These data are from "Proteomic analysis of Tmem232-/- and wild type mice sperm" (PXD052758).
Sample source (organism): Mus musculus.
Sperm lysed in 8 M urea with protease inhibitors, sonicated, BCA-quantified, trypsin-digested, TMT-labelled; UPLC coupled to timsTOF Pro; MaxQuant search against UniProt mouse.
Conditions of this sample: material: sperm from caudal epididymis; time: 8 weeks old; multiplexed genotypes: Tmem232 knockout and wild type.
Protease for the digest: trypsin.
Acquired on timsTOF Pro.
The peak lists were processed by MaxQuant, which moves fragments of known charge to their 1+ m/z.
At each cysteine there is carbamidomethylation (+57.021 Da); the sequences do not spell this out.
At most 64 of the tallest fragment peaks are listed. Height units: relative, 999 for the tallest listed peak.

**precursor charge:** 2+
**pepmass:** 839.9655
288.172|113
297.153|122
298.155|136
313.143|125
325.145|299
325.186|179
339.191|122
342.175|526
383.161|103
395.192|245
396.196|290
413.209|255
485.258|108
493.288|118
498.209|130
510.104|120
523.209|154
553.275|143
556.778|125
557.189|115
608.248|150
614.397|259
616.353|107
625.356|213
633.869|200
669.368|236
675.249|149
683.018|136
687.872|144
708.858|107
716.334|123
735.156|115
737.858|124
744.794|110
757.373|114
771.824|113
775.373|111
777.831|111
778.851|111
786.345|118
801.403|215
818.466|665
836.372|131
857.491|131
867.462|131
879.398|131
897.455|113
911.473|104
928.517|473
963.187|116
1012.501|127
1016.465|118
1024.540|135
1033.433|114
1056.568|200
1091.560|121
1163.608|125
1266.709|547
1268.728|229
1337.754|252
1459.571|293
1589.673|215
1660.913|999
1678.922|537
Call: QNVAPLQANEVNILR (0.90)
Modified residues: none; Molecular formula: C72H123N23O23; Mass error: +0.1 ppm; Explained intensity: 33%; Organism: Mus musculus; Measured neutral mass: 1677.916 Da
Ion assignments: b3-NH3 = 325.145 | b3 = 342.175 | b4 = 413.209 | y5 = 614.397 | y11-NH3 2+ = 625.356 | y11 2+ = 633.869 | y12 2+ = 669.368 | y7 = 857.491 | y8 = 928.517 | y9 = 1056.568 | y11 = 1266.709 | y12 = 1337.754 | p = 1678.922